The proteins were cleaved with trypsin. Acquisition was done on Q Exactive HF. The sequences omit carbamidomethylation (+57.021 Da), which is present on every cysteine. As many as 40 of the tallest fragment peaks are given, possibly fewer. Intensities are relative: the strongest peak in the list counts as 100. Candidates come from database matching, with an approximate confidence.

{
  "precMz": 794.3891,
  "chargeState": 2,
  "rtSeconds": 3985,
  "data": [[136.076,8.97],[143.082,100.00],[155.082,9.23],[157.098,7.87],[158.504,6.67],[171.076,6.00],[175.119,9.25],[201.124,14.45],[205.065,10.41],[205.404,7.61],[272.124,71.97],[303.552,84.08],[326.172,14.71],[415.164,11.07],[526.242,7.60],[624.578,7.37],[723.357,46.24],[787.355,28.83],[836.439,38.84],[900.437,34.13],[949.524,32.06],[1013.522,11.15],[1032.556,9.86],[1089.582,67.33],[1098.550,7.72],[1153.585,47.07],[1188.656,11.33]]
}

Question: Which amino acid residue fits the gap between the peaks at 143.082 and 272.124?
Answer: The gap is 129.042, which matches glutamate (E), residue mass 129.043.

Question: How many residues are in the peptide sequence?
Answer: Number of residues: 14.

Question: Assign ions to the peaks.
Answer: y1 +R at 175.119, y4 +M[+15.9949]GF at 526.242, y6 +NF at 787.355, y7 +L at 900.437, y8 +L at 1013.522, y12 2+ at 723.357, b2 +AA at 143.082, b3 +E at 272.124, y7-CH4SO at 836.439, y8-CH4SO at 949.524, y10-CH4SO at 1153.585, int(VG) at 157.098, int(GM[+15.9949]) at 205.065

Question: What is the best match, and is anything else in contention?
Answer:
1. AAEVGM[+15.9949]LLNFM[+15.9949]GFR	0.99

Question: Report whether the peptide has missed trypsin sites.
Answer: Zero missed sites.